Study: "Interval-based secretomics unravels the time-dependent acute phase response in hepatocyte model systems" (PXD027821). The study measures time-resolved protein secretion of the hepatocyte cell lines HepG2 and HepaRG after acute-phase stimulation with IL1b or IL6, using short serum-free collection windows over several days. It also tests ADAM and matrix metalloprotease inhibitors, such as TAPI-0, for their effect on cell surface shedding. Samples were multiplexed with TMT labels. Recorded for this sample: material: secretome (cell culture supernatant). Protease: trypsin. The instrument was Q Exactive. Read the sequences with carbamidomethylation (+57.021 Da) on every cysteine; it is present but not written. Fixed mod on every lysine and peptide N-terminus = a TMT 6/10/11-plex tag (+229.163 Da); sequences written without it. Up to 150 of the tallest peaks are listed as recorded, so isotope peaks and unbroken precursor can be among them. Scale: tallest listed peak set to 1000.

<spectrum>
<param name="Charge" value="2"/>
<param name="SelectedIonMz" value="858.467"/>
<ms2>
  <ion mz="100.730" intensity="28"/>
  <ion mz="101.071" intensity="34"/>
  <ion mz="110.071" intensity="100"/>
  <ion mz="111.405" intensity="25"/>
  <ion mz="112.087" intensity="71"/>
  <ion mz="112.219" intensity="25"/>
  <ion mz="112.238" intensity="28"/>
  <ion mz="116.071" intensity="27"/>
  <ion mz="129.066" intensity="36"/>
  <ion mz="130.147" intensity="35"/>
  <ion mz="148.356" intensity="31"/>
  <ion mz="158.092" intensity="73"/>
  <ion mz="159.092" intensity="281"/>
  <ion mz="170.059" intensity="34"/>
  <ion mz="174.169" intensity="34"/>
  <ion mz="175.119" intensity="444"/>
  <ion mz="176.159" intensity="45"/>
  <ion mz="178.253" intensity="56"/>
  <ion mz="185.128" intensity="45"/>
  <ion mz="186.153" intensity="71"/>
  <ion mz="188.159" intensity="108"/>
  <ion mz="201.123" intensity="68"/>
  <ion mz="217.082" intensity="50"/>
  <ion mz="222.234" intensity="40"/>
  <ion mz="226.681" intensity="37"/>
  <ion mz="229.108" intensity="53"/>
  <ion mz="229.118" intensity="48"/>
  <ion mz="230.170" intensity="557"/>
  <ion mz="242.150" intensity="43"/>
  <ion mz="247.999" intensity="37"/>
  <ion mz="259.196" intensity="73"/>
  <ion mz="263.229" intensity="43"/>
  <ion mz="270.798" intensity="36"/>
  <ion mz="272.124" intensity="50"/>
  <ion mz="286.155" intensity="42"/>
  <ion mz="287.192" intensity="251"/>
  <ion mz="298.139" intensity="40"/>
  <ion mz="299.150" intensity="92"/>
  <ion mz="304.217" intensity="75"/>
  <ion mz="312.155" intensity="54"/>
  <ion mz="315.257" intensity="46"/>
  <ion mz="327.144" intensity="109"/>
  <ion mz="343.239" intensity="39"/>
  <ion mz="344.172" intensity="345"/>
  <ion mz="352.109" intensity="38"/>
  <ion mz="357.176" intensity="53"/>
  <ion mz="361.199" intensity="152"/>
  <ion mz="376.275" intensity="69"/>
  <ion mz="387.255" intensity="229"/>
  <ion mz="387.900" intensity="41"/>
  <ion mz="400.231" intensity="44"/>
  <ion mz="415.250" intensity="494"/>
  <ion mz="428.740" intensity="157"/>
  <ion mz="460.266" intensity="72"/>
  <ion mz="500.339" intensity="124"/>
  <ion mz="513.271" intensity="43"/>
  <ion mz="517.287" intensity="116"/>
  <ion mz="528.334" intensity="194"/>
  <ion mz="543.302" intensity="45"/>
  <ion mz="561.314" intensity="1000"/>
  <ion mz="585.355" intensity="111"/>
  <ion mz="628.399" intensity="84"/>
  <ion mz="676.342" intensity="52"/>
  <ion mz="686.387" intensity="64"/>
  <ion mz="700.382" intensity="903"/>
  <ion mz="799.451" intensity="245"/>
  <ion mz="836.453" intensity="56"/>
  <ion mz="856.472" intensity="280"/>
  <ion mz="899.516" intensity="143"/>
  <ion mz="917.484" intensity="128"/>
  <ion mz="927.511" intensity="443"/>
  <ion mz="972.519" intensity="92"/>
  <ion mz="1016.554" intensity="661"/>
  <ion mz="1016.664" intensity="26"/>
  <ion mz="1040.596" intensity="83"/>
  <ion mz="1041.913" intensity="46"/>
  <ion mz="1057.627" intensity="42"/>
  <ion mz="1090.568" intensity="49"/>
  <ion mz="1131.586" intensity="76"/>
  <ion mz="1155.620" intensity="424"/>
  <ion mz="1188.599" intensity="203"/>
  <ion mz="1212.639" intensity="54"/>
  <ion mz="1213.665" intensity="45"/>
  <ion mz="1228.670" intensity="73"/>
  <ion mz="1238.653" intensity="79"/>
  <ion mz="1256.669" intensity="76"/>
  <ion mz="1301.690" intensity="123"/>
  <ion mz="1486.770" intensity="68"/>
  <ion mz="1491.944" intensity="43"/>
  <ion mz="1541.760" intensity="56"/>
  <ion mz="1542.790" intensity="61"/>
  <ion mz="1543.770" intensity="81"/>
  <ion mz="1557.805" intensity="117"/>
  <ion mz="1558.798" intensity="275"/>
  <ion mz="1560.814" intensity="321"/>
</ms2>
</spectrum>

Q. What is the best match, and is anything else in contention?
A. {"GQLGDVGALDTVWR": 0.99}

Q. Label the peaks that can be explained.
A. y1 175.119, y2 361.199, y3 460.266, y4 561.314, y5 676.342, y8 917.484, y9 1016.554, y10 1131.586, y11 1188.599, y12 1301.690, b1 287.192, b2 415.250, b3 528.334, b4 585.355, b5 700.382, b6 799.451, b7 856.472, b8 927.511, b9 1040.596, b10 1155.620, b11 1256.669, y1-NH3 158.092, y2-NH3 344.172, y4-H2O 543.302, b11-H2O 1238.653, a1 259.196, a2 387.255, a3 500.339, a8 899.516, a11 1228.670, internal GA 129.066, internal AL 185.128, internal TV 201.123, internal DT 217.082, internal LD 229.118, internal QL 242.150, internal GDV 272.124, internal VW 286.155, internal GALD 357.176, Q immonium 101.071, R-NH3 immonium 112.087, W immonium 159.092, tag ion 230.170, tag reporter 130.147

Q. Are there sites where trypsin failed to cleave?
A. None present.